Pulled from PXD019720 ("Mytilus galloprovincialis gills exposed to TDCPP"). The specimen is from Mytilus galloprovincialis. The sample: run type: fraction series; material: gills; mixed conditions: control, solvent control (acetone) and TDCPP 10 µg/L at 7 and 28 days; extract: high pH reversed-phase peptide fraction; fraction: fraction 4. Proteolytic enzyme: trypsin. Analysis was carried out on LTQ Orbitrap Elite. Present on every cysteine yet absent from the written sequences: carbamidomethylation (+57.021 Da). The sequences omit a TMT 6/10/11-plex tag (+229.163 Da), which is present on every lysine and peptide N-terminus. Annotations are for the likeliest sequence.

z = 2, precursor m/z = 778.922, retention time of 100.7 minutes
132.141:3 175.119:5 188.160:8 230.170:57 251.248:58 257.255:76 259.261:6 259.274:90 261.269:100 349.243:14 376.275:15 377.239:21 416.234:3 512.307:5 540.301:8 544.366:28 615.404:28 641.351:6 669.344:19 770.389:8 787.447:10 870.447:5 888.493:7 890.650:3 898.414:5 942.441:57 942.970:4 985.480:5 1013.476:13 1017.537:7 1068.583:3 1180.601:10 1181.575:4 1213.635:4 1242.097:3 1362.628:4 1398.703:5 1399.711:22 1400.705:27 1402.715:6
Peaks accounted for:
| m/z | ion |
|---|---|
| 230.170 | whole tag |
| 349.243 | a1 |
| 376.275 | y1 |
| 377.239 | b1 |
| 512.307 | a2 |
| 540.301 | b2 |
| 544.366 | y3 |
| 615.404 | y4 |
| 641.351 | a3 |
| 669.344 | b3 |
| 770.389 | b4 |
| 787.447 | y6 |
| 888.493 | y7 |
| 942.441 | b6 |
| 985.480 | a7 |
| 1013.476 | b7 |
| 1017.537 | y8 |
| 1180.601 | y9 |
| 1181.575 | b9 |
Top hit: FYETGDAPAK (99%)
Modifications: only the fixed ones | Molecular formula: C66[13C]8H111N13[15N]2O21 | From protein: Nucleolar protein 56 (AM593_02179, A0A3L5TU74) | Protein positions: 347-356 | Precursor neutral mass: 1555.829 Da | Order not shown by the fragments: G5-D6, P8-A9